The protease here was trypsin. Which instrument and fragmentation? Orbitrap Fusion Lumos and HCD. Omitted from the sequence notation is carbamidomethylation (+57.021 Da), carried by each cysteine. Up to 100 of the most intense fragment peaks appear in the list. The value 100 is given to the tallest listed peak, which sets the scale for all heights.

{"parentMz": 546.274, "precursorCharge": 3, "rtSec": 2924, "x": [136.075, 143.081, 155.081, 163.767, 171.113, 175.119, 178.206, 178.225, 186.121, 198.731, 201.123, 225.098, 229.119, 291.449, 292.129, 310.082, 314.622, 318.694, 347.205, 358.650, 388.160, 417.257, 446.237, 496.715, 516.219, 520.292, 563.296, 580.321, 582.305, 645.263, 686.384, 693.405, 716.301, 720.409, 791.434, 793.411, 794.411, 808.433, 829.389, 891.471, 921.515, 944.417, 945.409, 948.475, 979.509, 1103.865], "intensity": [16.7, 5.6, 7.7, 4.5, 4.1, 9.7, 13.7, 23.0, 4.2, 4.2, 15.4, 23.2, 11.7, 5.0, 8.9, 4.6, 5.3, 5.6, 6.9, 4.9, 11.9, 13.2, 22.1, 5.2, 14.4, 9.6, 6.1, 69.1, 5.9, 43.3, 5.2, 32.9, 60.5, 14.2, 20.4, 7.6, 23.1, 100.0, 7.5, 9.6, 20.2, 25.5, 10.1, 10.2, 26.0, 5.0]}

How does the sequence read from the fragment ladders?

The precursor has m/z 546.274 and charge 3+, which gives a neutral mass of 1635.800 Da.

y ladder from the C-terminus, baseline water + proton = 19.018:
y1 175.119: +156.101 = R
y 417.257: +242.138 = possibly E + L/I, or K + N
y 580.321: +163.064 = Y
y 693.405: +113.084 = L/I
y 808.433: +115.028 = D
y 921.515: +113.082 = L/I
What is left from the last y ion to MH+: 715.29 = an unresolved gap

Here is the b series, read from the N-terminus and starting from a proton (1.007):
b2 225.098: +224.091 = possibly H + S
b3 388.160: +163.062 = Y
b4 516.219: +128.059 = Q
b5 645.263: +129.044 = E
b6 716.301: +71.038 = A
b7 829.389: +113.088 = L/I
b8 944.417: +115.028 = D

That gives <gap 224.091>YQEALDLY<gap 242.138>R; these steps do not settle the rest. Leu and Ile weigh the same, so both are written L.

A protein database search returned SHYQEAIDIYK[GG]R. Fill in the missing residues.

- SH: calculated 224.091, observed 224.091
- K[GG]: calculated 242.138, observed 242.138
Whole peptide: calculated 1635.801 Da, measured 1635.800.

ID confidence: almost certain
Assignments: 175.119 (y1); 417.257 (y2); 580.321 (y3); 693.405 (y4); 347.205 (y4^2+); 808.433 (y5); 921.515 (y6); 225.098 (b2); 388.160 (b3); 516.219 (b4); 645.263 (b5); 716.301 (b6); 358.650 (b6^2+); 829.389 (b7); 944.417 (b8); 563.296 (y3-NH3); 314.622 (b5-NH3^2+); 201.123 (internal ID-CO); 229.119 (internal ID); 292.129 (internal YQ); 136.075 (immonium Y)